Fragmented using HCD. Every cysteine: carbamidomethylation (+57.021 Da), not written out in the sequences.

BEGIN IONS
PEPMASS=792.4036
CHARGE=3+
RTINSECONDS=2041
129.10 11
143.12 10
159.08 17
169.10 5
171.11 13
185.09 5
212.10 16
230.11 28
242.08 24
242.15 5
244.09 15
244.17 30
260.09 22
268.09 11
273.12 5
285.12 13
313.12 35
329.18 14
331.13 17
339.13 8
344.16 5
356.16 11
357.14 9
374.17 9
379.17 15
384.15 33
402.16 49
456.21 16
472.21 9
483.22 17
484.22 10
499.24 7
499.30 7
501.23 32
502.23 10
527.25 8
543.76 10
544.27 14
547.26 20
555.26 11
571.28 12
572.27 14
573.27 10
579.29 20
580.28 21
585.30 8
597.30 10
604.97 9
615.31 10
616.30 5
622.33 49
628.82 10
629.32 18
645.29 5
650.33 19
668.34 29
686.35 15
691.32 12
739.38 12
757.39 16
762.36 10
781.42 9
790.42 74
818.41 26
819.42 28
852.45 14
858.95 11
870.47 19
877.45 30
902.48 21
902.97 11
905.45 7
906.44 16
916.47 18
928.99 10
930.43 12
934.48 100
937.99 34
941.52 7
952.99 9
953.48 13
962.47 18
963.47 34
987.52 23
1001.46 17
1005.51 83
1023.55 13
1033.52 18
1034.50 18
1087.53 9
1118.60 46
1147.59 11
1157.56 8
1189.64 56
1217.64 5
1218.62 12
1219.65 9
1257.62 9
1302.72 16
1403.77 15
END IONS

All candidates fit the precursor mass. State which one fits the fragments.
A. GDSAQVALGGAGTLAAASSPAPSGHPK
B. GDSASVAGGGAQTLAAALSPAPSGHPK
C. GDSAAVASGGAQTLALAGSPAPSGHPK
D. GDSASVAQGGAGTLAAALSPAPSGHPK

Option C: GDSAAVASGGAQTLALAGSPAPSGHPK. Number of matched b and y ions: 6 for A, 7 for B, 20 for C and 6 for D.

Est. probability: 99%
Peak annotations: 934.48 y10; 1005.51 y11; 790.42 y8; 1189.64 y13; 402.16 b5; 622.33 y6; 1118.60 y12; 313.12 b4-H2O; 937.99 y21²⁺; 384.15 b5-H2O; 501.23 b6; 244.17 y2; 877.45 y9; 230.11 internal QT; 242.08 b3-H2O; 987.52 y22²⁺; 260.09 b3; 902.48 y20²⁺; 547.26 internal PAPSGH; 916.47 y10-H2O; 331.13 b4; 483.22 b6-H2O; 159.08 internal SA; 1302.72 y14; 212.10 internal QT-H2O; 379.17 internal PSGH; 1403.77 y15; 572.27 b7; 329.18 internal SAAV; 171.11 internal AV; 129.10 y1-H2O; 858.95 y19²⁺; 928.99 y21-H2O²⁺; 143.12 internal AV-CO; 374.17 a5; 1257.62 b15; 185.09 internal SP; 169.10 internal PA; 273.12 internal ASGG; 242.15 internal AAV